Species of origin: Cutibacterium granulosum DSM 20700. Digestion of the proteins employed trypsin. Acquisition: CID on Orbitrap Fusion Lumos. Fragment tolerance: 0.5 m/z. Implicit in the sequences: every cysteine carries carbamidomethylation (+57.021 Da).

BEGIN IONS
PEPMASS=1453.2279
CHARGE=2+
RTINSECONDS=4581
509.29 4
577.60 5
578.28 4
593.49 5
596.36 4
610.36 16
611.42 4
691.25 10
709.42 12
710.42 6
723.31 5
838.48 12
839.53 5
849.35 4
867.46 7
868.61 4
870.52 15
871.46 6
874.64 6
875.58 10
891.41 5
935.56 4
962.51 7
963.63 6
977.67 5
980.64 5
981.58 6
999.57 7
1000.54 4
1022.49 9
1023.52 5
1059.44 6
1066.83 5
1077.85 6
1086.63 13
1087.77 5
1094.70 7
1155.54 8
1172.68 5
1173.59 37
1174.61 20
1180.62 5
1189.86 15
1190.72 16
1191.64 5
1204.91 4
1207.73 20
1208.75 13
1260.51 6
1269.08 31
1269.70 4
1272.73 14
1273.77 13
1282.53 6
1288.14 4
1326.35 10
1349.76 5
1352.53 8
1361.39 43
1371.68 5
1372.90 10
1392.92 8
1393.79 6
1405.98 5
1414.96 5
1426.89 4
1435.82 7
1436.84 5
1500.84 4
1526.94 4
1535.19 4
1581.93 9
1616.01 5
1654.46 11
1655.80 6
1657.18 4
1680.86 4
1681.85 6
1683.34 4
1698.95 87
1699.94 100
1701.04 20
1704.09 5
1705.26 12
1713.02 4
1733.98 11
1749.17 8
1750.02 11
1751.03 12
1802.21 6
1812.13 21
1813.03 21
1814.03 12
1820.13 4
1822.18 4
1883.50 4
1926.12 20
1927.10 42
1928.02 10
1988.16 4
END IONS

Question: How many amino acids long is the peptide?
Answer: 29 residues.

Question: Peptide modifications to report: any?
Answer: No, there is none to report.

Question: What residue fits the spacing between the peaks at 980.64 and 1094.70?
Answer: The two peaks differ by 114.06; this matches asparagine (N), residue mass 114.04.

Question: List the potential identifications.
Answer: GGAPSPEIGTLNLPTEVVSSEFLTMSGSK, very strong, 99%

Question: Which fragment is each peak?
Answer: {"y5": 509.29, "b7-H2O": 578.28, "b7": 596.36, "y6": 610.36, "y6 M+1": 611.42, "b8": 709.42, "b8 M+1": 710.42, "b10": 867.46, "b10 M+1": 868.61, "y8": 870.52, "y8 M+1": 871.46, "b11-H2O": 962.51, "b11": 980.64, "y9-H2O": 981.58, "y9": 999.57, "y9 M+1": 1000.54, "y10": 1086.63, "y10 M+1": 1087.77, "b12": 1094.70, "y11-H2O or y22^2+": 1155.54, "y11": 1173.59, "y11 M+1": 1174.61, "b13-H2O": 1189.86, "b13-NH3": 1190.72, "b13-NH3 M+1": 1191.64, "b13": 1207.73, "b13 M+1": 1208.75, "y24^2+": 1269.08, "y12": 1272.73, "y12 M+1": 1273.77, "y13": 1371.68, "b15": 1405.98, "y14": 1500.84, "b17-H2O": 1616.01, "y16-H2O": 1680.86, "y16-NH3": 1681.85, "y16": 1698.95, "y16 M+1": 1699.94, "y17": 1812.13, "y17 M+1": 1813.03, "b19": 1820.13, "y18": 1926.12}

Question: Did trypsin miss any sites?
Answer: No.

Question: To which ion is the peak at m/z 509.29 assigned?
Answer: The ion observed at m/z 509.29 is y5. It represents the last 5 residues (MSGSK), charge 1+.